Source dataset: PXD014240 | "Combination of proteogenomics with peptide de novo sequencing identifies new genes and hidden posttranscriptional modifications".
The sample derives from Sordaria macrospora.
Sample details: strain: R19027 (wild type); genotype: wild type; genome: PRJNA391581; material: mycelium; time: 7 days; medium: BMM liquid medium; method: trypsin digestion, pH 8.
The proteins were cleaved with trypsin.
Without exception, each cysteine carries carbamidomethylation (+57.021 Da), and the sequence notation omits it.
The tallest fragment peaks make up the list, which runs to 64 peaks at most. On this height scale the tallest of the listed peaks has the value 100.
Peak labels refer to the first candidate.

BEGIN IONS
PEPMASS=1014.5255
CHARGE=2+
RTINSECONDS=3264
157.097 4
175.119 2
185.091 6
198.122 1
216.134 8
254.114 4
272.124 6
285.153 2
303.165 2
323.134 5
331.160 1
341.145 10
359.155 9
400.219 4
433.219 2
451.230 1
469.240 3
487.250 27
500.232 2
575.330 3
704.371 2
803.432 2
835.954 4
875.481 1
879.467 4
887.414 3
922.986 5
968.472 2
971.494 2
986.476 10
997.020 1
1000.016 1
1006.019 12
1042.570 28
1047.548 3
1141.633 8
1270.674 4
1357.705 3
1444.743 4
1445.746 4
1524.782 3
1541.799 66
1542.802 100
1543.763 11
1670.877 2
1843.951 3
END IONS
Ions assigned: y1 at 175.119, y4 at 575.330, y5 at 704.371, y6 at 803.432, y9 at 1042.570, y10 at 1141.633, y11 at 1270.674, y12 at 1357.705, y13 at 1444.743, y14 at 1541.799, y17 at 1843.951, b2 at 185.091, b3 at 272.124, b4 at 359.155, b5 at 487.250, b9 at 887.414, b10 at 986.476, y14-NH3 at 1524.782, b3-H2O at 254.114, b4-H2O at 341.145, b5-H2O at 469.240, b10-H2O at 968.472, a2 at 157.097, a4 at 331.160, SK-H2O internal at 198.122, SK internal at 216.134, SSK-H2O internal at 285.153, SSK internal at 303.165, PSSK internal at 400.219, PSSEV internal at 500.232, y13 13C at 1445.746, y14 13C at 1542.802
Candidate: SPSSKPSSEVPAAVETLWR - 0.99
Mods: none; Calculated mass: 2027.0324 Da; Intensity explained: 86%; Cleavages seen: 13 of 18; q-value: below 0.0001; Source protein: Nucleoporin Nup159/Nup146 N-terminal domain-containing protein (SMACR_04904, A0A8S8ZPS7)